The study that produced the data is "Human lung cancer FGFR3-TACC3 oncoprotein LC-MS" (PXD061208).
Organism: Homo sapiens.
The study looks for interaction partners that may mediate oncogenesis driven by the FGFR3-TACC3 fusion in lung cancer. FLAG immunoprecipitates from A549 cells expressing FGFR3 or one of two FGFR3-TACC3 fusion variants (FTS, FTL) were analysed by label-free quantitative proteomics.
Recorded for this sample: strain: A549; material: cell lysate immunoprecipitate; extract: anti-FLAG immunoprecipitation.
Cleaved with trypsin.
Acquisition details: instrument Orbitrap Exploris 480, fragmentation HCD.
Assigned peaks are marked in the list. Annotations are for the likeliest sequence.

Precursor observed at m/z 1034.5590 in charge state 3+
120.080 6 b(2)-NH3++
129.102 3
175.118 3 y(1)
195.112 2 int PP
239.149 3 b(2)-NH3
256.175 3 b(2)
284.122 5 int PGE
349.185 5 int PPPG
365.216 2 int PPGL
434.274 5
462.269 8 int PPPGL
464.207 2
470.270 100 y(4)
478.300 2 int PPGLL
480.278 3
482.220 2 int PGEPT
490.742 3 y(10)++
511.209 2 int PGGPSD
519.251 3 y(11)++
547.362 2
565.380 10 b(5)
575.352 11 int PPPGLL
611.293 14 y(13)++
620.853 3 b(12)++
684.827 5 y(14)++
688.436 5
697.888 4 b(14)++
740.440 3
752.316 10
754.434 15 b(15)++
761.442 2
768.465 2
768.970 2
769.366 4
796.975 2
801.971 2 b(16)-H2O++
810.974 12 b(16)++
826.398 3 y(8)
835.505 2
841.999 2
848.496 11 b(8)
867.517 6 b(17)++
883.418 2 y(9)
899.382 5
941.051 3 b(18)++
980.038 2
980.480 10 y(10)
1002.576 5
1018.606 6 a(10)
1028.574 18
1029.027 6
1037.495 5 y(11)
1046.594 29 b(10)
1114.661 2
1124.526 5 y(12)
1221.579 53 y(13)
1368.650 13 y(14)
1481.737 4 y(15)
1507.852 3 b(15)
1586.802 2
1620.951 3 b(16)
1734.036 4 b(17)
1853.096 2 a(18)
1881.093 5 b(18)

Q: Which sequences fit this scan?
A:
  VRPVLPGEPTPPPGLLLFPSGPGGPSDPPTR (99%)

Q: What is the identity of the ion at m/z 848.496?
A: Assignment for m/z 848.496: b(8), i.e. the first 8 residues (VRPVLPGE), charge 1+.